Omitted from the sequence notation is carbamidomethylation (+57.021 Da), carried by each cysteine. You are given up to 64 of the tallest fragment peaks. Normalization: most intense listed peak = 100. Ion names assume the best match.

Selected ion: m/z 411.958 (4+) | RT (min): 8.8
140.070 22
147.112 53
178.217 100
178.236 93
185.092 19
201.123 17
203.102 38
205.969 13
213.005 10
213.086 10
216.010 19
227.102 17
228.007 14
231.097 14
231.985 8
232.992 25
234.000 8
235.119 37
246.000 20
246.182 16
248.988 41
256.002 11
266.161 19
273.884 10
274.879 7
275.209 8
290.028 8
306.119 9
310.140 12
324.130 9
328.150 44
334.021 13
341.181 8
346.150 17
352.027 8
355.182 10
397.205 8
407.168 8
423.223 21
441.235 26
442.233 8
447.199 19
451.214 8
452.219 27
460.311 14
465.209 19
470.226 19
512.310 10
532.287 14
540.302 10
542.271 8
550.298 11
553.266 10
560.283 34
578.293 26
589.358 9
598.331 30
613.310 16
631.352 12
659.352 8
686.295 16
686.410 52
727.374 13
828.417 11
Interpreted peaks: 147.112 -> y1 +K; 275.209 -> y2 +K; 598.331 -> y5 +ADH; 727.374 -> y6 +E; 828.417 -> y7 +T; 231.097 -> b2 +ET; 355.182 -> y6-H2O++; 213.086 -> b2-H2O; 341.181 -> b3-H2O; 470.226 -> b4-H2O; 686.295 -> b6-H2O; 451.214 -> b8-NH3++; 203.102 -> a2
Leading candidate: ETKETDITEADHKK
Probability: 90%
Lower-ranked matches: none found
Mods: none; Chemical formula: C68H113N19O28; Cleavages seen: 6 of 13; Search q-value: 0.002; Neutral mass: 1643.803 Da; Residues whose order the peaks leave open: E1-T2, K3-I7, A10-H12

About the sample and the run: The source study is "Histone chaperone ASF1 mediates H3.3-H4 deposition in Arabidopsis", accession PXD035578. The sample was obtained from Arabidopsis thaliana. Digested with trypsin. Acquired with HCD fragmentation.